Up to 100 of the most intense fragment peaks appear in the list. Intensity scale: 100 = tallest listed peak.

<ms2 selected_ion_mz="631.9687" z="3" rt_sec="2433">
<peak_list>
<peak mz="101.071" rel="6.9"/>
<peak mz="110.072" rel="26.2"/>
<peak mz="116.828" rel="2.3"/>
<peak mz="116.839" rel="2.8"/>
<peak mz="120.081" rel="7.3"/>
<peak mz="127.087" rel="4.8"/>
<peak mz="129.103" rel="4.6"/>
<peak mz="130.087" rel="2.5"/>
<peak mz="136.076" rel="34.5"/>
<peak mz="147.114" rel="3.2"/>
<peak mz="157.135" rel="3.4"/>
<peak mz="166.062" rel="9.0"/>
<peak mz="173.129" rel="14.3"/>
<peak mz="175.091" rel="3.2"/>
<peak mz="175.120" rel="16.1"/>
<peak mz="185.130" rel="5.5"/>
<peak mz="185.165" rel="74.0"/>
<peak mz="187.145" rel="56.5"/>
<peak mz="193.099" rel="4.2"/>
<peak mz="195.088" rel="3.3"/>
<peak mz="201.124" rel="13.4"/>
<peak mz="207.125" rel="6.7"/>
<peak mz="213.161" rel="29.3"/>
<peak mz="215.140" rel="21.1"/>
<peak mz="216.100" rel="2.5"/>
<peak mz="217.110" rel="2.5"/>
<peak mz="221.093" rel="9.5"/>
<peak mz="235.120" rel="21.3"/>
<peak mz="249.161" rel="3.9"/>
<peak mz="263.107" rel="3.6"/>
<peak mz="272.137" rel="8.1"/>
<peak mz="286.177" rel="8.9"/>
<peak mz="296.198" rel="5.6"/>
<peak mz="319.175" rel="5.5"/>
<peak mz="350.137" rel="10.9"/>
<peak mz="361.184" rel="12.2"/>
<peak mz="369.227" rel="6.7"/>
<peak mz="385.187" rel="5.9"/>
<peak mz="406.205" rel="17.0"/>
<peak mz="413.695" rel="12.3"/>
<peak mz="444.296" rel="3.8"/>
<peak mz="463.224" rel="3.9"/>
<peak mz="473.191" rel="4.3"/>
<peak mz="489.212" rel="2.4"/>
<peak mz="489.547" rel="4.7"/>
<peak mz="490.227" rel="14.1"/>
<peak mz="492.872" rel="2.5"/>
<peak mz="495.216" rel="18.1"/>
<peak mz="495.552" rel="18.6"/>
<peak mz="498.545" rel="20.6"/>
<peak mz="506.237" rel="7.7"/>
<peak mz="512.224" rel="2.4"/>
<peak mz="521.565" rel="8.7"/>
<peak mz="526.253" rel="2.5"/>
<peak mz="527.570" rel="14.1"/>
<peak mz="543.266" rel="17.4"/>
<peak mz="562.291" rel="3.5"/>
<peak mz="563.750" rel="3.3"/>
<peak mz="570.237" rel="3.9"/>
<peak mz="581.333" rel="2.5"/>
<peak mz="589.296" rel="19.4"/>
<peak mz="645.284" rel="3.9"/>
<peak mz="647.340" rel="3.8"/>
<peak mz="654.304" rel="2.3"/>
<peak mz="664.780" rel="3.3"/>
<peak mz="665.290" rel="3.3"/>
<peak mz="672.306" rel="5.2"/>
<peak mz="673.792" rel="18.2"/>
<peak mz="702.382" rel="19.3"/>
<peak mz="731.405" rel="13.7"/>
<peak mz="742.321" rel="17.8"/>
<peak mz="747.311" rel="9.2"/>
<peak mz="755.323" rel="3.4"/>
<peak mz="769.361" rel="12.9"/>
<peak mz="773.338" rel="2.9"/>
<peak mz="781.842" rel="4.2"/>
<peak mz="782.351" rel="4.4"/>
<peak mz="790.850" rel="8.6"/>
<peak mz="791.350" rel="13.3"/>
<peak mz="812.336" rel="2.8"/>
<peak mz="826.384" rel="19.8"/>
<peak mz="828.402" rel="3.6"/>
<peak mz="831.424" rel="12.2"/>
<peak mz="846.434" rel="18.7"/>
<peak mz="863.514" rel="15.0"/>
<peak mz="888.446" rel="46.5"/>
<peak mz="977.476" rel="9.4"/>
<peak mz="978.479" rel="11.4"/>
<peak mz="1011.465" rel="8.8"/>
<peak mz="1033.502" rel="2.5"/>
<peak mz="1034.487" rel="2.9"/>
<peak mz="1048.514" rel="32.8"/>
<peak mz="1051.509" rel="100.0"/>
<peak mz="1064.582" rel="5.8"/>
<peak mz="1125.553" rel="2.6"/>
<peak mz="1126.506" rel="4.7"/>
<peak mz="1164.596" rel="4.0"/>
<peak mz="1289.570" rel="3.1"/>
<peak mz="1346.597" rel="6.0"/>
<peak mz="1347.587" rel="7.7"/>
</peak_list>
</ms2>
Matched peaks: 175.120 is y1+ | 319.175 is y3+ | 406.205 is y4+ | 543.266 is y5+ | 272.137 is y5++ | 672.306 is y6+ | 769.361 is y7+ | 385.187 is y7++ | 826.384 is y8+ | 413.695 is y8++ | 1011.465 is y10+ | 506.237 is y10++ | 563.750 is y11++ | 1289.570 is y12+ | 645.284 is y12++ | 673.792 is y13++ | 742.321 is y14++ | 790.850 is y15++ | 527.570 is y15+++ | 201.124 is b2+ | 654.304 is y6-H2O+ | 664.780 is y13-H2O++ | 781.842 is y15-H2O++ | 296.198 is b3-H2O+ | 526.253 is b10-NH3++ | 173.129 is a2+ | 570.237 is int PHGYD | 101.071 is immonium Q | 110.072 is immonium H | 136.076 is immonium Y | 791.350 is y15++ isotope
Candidate: LSLPHGYDGQGPEHSSGR
Confidence: very strong
Close rivals: none in contention
Modifications: none
Formula: C80H120N26O28
Monoisotopic mass: 1892.8765 Da
Precursor mass error: +4.1 ppm
Explained intensity: 29%
Backbone bonds with an ion: 14 of 17
Organism: Saccharomyces cerevisiae

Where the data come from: The sample under study is from Saccharomyces cerevisiae. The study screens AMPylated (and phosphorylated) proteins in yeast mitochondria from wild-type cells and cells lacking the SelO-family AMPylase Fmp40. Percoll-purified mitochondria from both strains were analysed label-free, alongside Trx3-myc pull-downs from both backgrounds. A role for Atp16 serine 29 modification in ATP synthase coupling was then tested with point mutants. Sample details: material: mitochondria; genotype: wild type; method: Orbitrap Exploris 480, DDA positive mode. The digest was prepared with trypsin. Ion dissociation was performed by HCD.